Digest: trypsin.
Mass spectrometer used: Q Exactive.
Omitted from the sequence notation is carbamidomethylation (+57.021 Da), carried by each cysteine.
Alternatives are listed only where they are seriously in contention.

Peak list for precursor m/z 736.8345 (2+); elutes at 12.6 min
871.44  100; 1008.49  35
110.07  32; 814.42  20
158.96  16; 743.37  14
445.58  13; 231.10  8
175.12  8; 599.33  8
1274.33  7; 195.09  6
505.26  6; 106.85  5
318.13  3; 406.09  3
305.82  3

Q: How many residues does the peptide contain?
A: The peptide has 14 residues.

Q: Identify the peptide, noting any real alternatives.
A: TESM(ox)HGAGSPQAQR - 0.99

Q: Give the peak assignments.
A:
175.12,y1
599.33,y5
743.37,y7
814.42,y8
871.44,y9
1008.49,y10
231.10,b2
318.13,b3
195.09,int(HG)
110.07,H immonium

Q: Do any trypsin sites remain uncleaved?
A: No missed cleavages.

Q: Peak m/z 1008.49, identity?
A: mz=1008.49; ion=y10; description=the last 10 residues (HGAGSPQAQR), charge 1+

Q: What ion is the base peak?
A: It is y9 at m/z 871.44: the last 9 residues (GAGSPQAQR), charge 1+.